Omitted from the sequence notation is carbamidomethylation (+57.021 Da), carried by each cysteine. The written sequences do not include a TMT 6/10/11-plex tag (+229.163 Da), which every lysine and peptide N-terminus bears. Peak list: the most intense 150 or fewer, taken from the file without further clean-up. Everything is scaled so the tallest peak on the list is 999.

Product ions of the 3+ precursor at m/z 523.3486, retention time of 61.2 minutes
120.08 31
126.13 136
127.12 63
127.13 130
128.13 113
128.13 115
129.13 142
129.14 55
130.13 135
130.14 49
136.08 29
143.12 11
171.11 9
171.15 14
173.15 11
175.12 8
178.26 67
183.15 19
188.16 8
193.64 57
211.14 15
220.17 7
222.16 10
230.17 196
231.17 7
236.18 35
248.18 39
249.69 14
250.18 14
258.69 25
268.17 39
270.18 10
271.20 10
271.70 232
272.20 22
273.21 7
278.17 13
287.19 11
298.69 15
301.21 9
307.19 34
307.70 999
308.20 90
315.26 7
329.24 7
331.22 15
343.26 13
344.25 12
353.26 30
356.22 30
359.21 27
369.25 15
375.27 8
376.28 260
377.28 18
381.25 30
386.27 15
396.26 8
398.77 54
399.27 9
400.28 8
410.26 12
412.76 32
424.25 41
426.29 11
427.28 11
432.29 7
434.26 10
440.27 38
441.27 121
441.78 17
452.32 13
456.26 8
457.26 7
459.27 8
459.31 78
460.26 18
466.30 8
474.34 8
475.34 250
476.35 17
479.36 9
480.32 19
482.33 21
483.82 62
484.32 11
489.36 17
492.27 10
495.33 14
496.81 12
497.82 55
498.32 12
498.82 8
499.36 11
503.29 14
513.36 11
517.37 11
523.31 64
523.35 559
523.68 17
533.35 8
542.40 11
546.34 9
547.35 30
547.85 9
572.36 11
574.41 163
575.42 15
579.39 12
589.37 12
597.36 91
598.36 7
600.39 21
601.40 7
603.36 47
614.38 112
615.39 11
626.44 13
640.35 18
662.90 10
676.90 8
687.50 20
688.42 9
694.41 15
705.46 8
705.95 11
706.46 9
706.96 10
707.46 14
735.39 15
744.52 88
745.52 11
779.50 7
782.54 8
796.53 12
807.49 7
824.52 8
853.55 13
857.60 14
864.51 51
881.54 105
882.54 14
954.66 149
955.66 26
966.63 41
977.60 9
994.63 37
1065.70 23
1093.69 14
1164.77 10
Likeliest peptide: RLDPLGIVVK 0.99
Modified residues: only the fixed ones | Calculated mass: 1567.0227 Da | Error: +0.8 ppm | Bond coverage: 9 of 9 | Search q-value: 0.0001
Peak labels:
b3^2	307.70
precursor^3	523.35
y1	376.28
y2	475.34
tag ion	230.17
y3	574.41
y7	954.66
reporter	129.13
reporter	126.13
reporter	130.13
reporter	127.13
b6^2	441.27
reporter	128.13
reporter	128.13
b3	614.38
b6	881.54
b3-NH3	597.36
b3^2 isotope	308.20
y5	744.52
reporter	127.12
b1^2	193.64
reporter	129.14
b7^2	497.82
b6-NH3	864.51
reporter	130.14
a7	966.63
internal-PLG	268.17
b7	994.63
b5^2	412.76
b8^2	547.35
b4^2	356.22
internal-PLGI	381.25
y7 isotope	955.66
a8	1065.70
b2-NH3	482.33
y4	687.50
internal-PL-CO	183.15
internal-PLGIV	480.32
y1 isotope	377.28
b6^2 isotope	441.78
y2 isotope	476.35
precursor^3 isotope	523.68
b1	386.27
b3-H2O^2	298.69
internal-PL	211.14
b4-NH3	694.41
y3 isotope	575.42
b6 isotope	882.54
y6	857.60
b2^2	250.18
b8	1093.69
a6	853.55
internal-PLGIVV	579.39
a5	796.53
b7^2 isotope	498.32
y4^2	344.25
y5 isotope	745.52
internal-LG-CO	143.12
b2	499.36
b3 isotope	615.39
y9-H2O	1164.77
internal-GIV	270.18
internal-LG	171.11
b8^2 isotope	547.85
b7-NH3	977.60
b7^2 2nd isotope	498.82
b5	824.52
b5-NH3	807.49
tag ion isotope	231.17
b3-NH3 isotope	598.36

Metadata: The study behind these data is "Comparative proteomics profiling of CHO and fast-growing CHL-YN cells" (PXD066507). Source species: Cricetulus griseus. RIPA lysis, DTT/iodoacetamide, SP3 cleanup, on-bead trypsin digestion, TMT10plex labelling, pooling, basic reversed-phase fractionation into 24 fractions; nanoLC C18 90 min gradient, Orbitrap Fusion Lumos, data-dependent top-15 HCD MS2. Sample conditions: tmt channels: CHO-K1-IgG cells, CHL-YN-IgG cells, lung tissue (triplicates); fraction: 24. Digestion: trypsin. The peptide ions were fragmented by HCD; the mass spectrometer was Orbitrap Fusion Lumos.